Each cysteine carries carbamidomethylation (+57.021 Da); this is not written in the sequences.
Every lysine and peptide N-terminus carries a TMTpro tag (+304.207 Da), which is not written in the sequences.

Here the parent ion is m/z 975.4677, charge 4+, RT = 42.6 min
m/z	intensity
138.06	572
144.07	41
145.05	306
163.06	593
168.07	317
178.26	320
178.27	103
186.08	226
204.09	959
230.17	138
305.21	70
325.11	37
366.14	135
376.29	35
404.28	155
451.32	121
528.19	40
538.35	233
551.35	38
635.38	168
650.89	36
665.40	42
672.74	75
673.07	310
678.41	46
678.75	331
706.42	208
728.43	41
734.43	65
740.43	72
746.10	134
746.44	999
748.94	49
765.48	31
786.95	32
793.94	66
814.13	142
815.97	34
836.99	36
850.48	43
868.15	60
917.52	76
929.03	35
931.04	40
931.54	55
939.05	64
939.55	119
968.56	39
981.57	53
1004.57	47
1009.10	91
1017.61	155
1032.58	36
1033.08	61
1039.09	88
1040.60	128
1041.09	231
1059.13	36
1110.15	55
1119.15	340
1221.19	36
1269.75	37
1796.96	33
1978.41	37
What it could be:
  VFNGKDN[+1864.6342]ISK (0.90)
Formula: C143[13C]21H271N19[15N]6O80 | Mass error: -0.4 ppm | Share of listed intensity explained: 58% | Bond coverage: 6 of 9 | Protein: Platelet glycoprotein 4 (Cd36, Q08857) | Taxon: Mus musculus | Measured neutral mass: 3897.842 Da | Order taken from the database: G4-D6, N7-I8
Matched peaks: 138.06 = HexNAc fragment oxonium; 144.07 = HexNAc fragment oxonium; 168.07 = HexNAc-2H2O oxonium; 186.08 = HexNAc-H2O oxonium; 204.09 = HexNAc oxonium; 305.21 = intact tag; 366.14 = HexHexNAc oxonium; 376.29 = a1; 404.28 = b1; 451.32 = y1; 528.19 = Hex2HexNAc oxonium; 538.35 = y2; 551.35 = b2; 635.38 = b6 2+; 665.40 = b3; 678.75 = Y0 3+; 740.43 = b8-NH3 2+; 746.44 = Y1 3+; 748.94 = b8 2+; 765.48 = y4; 814.13 = Y2 3+; 815.97 = y9 2+; 868.15 = Y3 3+; 1017.61 = Y0 2+; 1119.15 = Y1 2+; 1269.75 = b6

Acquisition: Sample species: Mus musculus. Recorded for this sample: material: heart. The proteins had been digested by trypsin. Fragment spectra were generated by HCD and measured on Orbitrap Fusion Lumos.